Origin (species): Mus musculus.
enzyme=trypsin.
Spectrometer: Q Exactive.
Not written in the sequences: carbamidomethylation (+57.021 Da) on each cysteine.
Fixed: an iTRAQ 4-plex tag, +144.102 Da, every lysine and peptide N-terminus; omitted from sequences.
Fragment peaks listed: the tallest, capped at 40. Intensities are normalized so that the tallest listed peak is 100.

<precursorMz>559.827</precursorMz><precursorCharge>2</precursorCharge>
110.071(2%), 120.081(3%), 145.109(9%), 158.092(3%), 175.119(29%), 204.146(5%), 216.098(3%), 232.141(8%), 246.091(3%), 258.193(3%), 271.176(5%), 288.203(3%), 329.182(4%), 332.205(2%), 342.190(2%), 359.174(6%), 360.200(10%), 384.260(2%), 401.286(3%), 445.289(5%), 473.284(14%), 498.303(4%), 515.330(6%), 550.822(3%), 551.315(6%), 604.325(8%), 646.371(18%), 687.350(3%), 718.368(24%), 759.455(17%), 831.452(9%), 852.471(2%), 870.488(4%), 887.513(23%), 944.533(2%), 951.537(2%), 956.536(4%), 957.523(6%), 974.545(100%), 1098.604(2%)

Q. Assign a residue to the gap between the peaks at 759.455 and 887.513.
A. The spacing comes out at 128.058. That corresponds to glutamine (Q), residue mass 128.059.

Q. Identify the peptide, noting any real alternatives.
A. SQLMNLIR, secure, 99%

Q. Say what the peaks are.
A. y1 (175.12), b5 (718.37), y7 (887.51), y5 (646.37), y6 (759.46), b3 (473.28), b2 (360.20), b6 (831.45), intact tag (145.11), b1 (232.14), b4 (604.33), y4 (515.33), p-NH3^2 (551.32), int(LMN) (359.17), a1 (204.15), y2-NH3 (271.18), a3 (445.29), y7-NH3 (870.49), y4-NH3 (498.30), y1-NH3 (158.09), y2 (288.20), p-H2O^2 (550.82), int(MN) (246.09), y3 (401.29), a2 (332.21), b7 (944.53), b2-H2O (342.19), y3-NH3 (384.26)

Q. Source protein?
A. Immediate early response 3-interacting protein 1 (Ier3ip1, Q9CR20), residues 50 to 57.